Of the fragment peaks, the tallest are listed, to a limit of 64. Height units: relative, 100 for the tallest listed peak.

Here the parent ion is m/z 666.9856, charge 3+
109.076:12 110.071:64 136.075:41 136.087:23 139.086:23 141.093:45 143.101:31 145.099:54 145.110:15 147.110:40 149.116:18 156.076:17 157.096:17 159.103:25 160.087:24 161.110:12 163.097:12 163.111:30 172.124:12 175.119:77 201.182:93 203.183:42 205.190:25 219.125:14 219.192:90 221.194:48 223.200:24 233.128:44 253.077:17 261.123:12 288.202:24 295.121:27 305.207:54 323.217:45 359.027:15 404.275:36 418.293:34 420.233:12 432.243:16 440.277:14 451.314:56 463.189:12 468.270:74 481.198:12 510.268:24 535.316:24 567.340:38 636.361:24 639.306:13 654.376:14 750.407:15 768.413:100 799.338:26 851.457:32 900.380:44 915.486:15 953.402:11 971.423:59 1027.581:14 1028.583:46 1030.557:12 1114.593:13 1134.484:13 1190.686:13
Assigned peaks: 768.413 b4 | 175.119 y1 | 468.270 b1 | 971.423 y8 | 900.380 y7 | 136.075 imm(Y) | 567.340 b2 | 510.268 y4 | 636.361 b3-H2O | 750.407 b4-H2O | 654.376 b3 | 440.277 a1 | 639.306 y5 | 1134.484 y9 | 953.402 y8-H2O
First choice: [iTRAQ8plex]-YVSNPYASC[Propionamide]ETYAR (prob. 0.75)
Measured neutral mass: 1997.935 Da

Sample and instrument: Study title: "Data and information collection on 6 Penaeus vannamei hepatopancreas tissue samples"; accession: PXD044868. The specimen is from Penaeus vannamei. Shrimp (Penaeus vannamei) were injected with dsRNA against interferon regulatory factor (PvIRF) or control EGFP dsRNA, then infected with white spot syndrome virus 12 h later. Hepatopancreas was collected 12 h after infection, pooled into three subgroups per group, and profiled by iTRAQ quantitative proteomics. Sample details: material: hepatopancreas; treatment: white spot syndrome virus infection; time: 12 h post infection. Digestion: trypsin. Acquired on Q Exactive HF.